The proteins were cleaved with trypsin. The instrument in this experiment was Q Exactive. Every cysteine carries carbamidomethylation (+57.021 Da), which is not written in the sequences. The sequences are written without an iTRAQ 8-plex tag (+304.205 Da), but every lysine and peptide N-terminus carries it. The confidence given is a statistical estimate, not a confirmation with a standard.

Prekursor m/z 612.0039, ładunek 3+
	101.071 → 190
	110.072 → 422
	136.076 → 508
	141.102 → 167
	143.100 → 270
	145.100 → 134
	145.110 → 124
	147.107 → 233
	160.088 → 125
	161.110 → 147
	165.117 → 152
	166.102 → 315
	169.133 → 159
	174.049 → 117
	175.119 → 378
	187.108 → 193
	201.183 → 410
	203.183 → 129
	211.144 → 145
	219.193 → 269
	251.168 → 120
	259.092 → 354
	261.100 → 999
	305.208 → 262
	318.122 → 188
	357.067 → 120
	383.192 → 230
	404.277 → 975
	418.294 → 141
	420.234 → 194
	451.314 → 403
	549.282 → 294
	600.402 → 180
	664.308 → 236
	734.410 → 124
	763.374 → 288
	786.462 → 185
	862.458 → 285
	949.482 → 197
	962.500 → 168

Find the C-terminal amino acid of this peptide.
Arginine, i.e. R.

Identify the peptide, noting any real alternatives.
1) VPVADVSVVDLTCR | 99%

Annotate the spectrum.
175.12 y1+, 549.28 y4+, 664.31 y5+, 763.37 y6+, 862.46 y7+, 949.48 y8+, 404.28 b1+, 600.40 b3+, 786.46 b5+, 318.12 y2-NH3+, 383.19 int PVAD

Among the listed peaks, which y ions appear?
y1, y4, y5, y6, y7 and y8.

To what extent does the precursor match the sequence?
The error is -4.0 ppm relative to the theoretical m/z of 612.0064.

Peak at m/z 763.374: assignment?
m/z 763.374 represents y6+, namely the last 6 residues (VDLTCR), charge 1+.